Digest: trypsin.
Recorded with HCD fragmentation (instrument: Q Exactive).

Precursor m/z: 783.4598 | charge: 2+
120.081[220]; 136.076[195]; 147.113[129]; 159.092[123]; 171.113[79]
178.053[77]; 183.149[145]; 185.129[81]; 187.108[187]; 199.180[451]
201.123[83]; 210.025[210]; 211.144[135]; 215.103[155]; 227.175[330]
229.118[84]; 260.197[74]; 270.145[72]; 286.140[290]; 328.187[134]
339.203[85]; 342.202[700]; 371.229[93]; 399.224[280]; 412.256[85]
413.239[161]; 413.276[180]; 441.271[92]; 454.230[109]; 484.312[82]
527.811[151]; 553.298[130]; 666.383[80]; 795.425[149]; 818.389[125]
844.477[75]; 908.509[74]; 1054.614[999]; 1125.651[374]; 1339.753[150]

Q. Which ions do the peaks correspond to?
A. y1 147.113 | VA internal 171.113 | PL-CO internal 183.149 | DV-CO internal 187.108 | a2 199.180 | LD-CO internal 201.123 | PL internal 211.144 | DV internal 215.103 | b2 227.175 | LD internal 229.118 | y2 260.197 | DVA internal 286.140 | LDV internal 328.187 | PLQ internal 339.203 | b3 342.202 | y3-H2O 371.229 | LDVA internal 399.224 | a4 413.276 | b4 441.271 | PLQD internal 454.230 | y4-H2O 484.312 | y9^2+ 527.811 | PLQDV internal 553.298 | PLQDVI internal 666.383 | y7 844.477 | y9 1054.614 | y10 1125.651 | y12 1339.753

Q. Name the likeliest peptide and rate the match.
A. LLDVAPLQDVIEIK
Assignment confidence: firm

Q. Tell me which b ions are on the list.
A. b2, b3 and b4.